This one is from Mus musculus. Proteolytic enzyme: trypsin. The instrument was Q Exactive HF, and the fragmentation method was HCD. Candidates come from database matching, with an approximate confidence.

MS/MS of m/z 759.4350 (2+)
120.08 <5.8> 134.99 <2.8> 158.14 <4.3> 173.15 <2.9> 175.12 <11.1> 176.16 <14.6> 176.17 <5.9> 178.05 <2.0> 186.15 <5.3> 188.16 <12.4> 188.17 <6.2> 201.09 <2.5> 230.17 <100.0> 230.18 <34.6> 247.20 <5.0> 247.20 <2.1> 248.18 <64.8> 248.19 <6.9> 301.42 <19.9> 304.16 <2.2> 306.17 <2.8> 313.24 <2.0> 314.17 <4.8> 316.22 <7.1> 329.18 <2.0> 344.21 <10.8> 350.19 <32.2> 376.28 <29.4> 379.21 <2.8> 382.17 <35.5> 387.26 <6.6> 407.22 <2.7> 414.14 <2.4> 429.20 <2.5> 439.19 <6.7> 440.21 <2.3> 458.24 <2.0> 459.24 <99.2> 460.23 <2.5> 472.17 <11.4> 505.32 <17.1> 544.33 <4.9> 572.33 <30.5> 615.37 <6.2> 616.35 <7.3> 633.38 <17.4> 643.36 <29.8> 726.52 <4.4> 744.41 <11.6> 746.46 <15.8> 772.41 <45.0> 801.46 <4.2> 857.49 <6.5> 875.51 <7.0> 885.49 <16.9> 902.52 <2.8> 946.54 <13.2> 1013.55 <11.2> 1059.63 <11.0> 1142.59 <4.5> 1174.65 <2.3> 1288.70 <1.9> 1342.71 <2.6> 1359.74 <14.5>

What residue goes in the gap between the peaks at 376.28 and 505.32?
Delta = 129.04; match: glutamate (E) (residue mass 129.04).

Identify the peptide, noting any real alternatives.
  [TMT6plex]-NDIAELQEK[TMT6plex] (confidence 99%)

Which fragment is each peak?
201.09 int(AE), 230.17 whole tag, 314.17 int(IAE), 316.22 a1, 344.21 b1, 376.28 y1, 429.20 int(DIAE), 459.24 b2, 505.32 y2, 544.33 a3, 572.33 b3, 615.37 y3-H2O, 616.35 y3-NH3, 633.38 y3, 643.36 b4, 744.41 a5, 746.46 y4, 772.41 b5, 857.49 y5-H2O, 875.51 y5, 885.49 b6, 946.54 y6, 1013.55 b7, 1059.63 y7, 1142.59 b8, 1174.65 y8

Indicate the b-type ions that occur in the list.
b1, b2, b3, b4, b5, b6, b7 and b8.

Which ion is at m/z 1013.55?
The ion b7 gives the peak at m/z 1013.55; it corresponds to the first 7 residues (NDIAELQ), charge 1+.